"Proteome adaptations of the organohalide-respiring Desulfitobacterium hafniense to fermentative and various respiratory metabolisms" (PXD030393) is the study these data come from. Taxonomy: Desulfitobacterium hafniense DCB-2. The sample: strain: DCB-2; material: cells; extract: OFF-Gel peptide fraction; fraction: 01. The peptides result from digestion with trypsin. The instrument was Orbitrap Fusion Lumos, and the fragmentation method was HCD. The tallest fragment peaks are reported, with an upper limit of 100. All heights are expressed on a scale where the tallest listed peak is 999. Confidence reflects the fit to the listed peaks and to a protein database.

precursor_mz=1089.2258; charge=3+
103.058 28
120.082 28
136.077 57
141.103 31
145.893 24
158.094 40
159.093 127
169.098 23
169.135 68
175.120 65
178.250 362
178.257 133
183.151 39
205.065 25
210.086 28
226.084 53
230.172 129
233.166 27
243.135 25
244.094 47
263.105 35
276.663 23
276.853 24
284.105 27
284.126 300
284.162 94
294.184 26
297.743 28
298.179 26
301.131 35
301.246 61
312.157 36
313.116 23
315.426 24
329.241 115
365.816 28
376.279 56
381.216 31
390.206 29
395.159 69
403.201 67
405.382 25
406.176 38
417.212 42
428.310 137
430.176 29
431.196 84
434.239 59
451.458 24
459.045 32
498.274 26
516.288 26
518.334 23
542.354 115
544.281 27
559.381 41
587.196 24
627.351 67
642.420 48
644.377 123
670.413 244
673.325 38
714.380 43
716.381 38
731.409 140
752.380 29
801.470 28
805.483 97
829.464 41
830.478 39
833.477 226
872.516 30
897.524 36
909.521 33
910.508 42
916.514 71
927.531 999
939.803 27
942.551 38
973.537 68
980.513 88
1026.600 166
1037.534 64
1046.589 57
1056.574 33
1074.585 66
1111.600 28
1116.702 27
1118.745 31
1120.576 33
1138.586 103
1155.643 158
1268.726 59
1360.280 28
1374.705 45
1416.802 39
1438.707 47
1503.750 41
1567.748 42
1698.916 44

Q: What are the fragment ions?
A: 175.12 -> y1 +R, 434.24 -> y4 +TGT, 644.38 -> y6 +PI, 731.41 -> y7 +S, 830.48 -> y8 +V, 927.53 -> y9 +P, 1026.60 -> y10 +V, 1155.64 -> y11 +E, 1268.73 -> y12 +L, 1698.92 -> y16, 329.24 -> b1 +[+229.1629]-V, 428.31 -> b2 +V, 542.35 -> b3 +N, 670.41 -> b4 +Q, 833.48 -> b5 +Y, 980.51 -> b6 +M[+15.9949], 1037.53 -> b7 +G, 1138.59 -> b8 +T, 1438.71 -> b10 +WN, 1567.75 -> b11 +E, 158.09 -> y1-NH3, 417.21 -> y4-NH3, 627.35 -> y6-NH3, 714.38 -> y7-NH3, 909.52 -> y9-H2O, 910.51 -> y9-NH3, 916.51 -> b6-CH4SO, 973.54 -> b7-CH4SO, 1074.59 -> b8-CH4SO, 1120.58 -> b8-H2O, 1374.71 -> b10-CH4SO, 1503.75 -> b11-CH4SO, 301.25 -> a1, 642.42 -> a4, 805.48 -> a5, 141.10 -> internal PA-CO, 169.10 -> internal PA, 205.07 -> internal M[+15.9949]G, 226.08 -> internal NE-H2O, 243.14 -> internal LE, 244.09 -> internal NE, 263.11 -> internal DF, 284.13 -> internal PAD, 284.16 -> internal PVS, 298.18 -> internal SPI, 301.13 -> internal WN, 381.22 -> internal PVSP, 390.21 -> internal FLE, 406.18 -> internal NQY, 430.18 -> internal WNE, 431.20 -> internal PADF, 544.28 -> internal PADFL, 673.33 -> internal PADFLE, 120.08 -> imm. F, 136.08 -> imm. Y, 159.09 -> imm. W, 230.17 -> tag ion

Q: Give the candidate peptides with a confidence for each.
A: [+229.1629]-VVNQYM[+15.9949]GTWNEPADFLEVPVSPITGTR, confident

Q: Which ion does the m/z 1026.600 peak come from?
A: m/z 1026.600: y10, the last 10 residues (VPVSPITGTR), charge 1+.

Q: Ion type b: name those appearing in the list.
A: b1, b2, b3, b4, b5, b6, b7, b8, b10 and b11.